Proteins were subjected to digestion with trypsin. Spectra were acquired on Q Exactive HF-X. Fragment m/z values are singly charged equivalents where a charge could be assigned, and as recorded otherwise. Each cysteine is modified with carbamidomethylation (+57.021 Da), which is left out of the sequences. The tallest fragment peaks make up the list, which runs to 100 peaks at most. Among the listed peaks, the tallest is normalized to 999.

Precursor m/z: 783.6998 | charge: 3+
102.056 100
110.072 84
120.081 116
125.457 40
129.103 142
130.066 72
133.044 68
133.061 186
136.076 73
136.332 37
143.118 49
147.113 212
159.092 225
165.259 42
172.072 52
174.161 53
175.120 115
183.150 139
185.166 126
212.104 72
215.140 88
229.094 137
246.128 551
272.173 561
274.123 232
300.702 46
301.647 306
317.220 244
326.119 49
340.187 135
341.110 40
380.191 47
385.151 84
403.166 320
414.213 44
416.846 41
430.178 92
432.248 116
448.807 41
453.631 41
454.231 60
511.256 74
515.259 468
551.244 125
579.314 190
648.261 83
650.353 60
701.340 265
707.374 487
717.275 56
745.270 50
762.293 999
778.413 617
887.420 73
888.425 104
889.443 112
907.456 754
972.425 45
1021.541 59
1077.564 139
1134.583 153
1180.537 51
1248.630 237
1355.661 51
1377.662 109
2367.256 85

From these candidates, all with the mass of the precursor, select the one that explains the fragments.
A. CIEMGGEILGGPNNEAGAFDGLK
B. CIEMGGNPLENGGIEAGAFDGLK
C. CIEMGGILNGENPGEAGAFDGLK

It is B, CIEMGGNPLENGGIEAGAFDGLK.

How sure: 99%
Fragment matches:
mz,ion
147.113,y1
317.220,y3
432.248,y4
579.314,y5
650.353,y6
707.374,y7
778.413,y8
907.456,y9
454.231,y9²⁺
1077.564,y11
1134.583,y12
1248.630,y13
1377.662,y14
274.123,b2
403.166,b3
762.293,b7
972.425,b9
129.103,y1-H2O
889.443,y9-H2O
385.151,b3-H2O
745.270,b7-NH3
133.044,a1
246.128,a2
172.072,int. GN
212.104,int. NP
229.094,int. GGN
340.187,int. PLE
511.256,int. PLENG
102.056,immonium E
120.081,immonium F